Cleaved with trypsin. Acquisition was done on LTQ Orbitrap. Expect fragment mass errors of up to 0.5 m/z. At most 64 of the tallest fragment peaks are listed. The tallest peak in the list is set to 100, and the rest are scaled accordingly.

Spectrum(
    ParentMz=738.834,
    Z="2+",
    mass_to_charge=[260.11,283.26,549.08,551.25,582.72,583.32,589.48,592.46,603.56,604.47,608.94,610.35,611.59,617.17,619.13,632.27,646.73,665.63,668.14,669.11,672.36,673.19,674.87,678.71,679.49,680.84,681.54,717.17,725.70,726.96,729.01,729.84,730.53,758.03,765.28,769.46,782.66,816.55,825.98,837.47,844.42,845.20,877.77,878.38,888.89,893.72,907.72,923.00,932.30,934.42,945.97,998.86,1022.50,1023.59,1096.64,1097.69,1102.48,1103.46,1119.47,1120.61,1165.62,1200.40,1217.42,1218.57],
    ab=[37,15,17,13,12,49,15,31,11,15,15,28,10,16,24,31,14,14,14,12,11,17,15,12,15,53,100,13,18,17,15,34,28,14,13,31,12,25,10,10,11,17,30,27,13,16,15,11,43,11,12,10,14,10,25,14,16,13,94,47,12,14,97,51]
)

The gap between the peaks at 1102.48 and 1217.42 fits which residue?
The observed gap, 114.94, agrees with the residue mass of aspartate (D), 115.03.

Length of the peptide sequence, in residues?
12 residues.

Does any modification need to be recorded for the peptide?
Affirmative: phosphorylation on S3.

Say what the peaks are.
- y2, 260.11
- b3-H3PO4, 283.26
- y10-H3PO4 2+, 583.32
- b6-H3PO4, 610.35
- y5, 632.27
- precursor-H2O 2+, 729.84
- y6, 769.46
- b7, 845.20
- y9, 1096.64
- y9 isotope, 1097.69
- b9, 1102.48
- b9 isotope, 1103.46
- b10-H3PO4, 1119.47
- b10-H3PO4 isotope, 1120.61
- y10-H3PO4, 1165.62
- b10-NH3, 1200.40
- b10, 1217.42
- b10 isotope, 1218.57

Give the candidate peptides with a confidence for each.
1) VNS(+79.97)AQQHWADIK	firm, 99%

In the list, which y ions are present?
y2, y5, y6 and y9.